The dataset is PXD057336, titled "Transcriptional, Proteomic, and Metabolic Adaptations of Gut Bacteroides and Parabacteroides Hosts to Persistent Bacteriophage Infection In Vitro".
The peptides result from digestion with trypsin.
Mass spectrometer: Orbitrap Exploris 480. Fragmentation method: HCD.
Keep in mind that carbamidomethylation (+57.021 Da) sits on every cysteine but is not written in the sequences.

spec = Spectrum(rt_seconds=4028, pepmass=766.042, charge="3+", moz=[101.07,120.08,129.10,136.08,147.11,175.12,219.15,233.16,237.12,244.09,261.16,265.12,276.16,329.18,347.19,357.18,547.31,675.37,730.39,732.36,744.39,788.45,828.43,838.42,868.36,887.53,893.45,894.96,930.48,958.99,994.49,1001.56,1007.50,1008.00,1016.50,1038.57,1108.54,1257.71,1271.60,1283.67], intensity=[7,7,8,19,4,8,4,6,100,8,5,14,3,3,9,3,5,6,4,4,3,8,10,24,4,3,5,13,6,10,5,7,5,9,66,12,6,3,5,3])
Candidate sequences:
  TYN[Deamidated]GAIGMDDQKNVIQTVAEK	high
Mods: deamidation on N3; Elemental formula: C97H158N26O36S; Neutral mass: 2295.104 Da
Matched peaks: immonium Q at 101.07; y(1)-H2O at 129.10; immonium Y at 136.08; y(1) at 147.11; a(2) at 237.12; int. DQ at 244.09; b(2) at 265.12; y(2) at 276.16; y(3)-H2O at 329.18; y(3) at 347.19; int. N[Deamidated]GAI at 357.18; y(5) at 547.31; y(6) at 675.37; y(20)+++ at 732.36; y(13)++ at 744.39; y(7) at 788.45; y(15)++ at 838.42; y(8) at 887.53; y(16)++ at 894.96; y(17)++ at 930.48; y(18)++ at 958.99; y(9) at 1001.56; y(19)-H2O++ at 1007.50; y(19)-NH3++ at 1008.00; y(19)++ at 1016.50; y(11) at 1257.71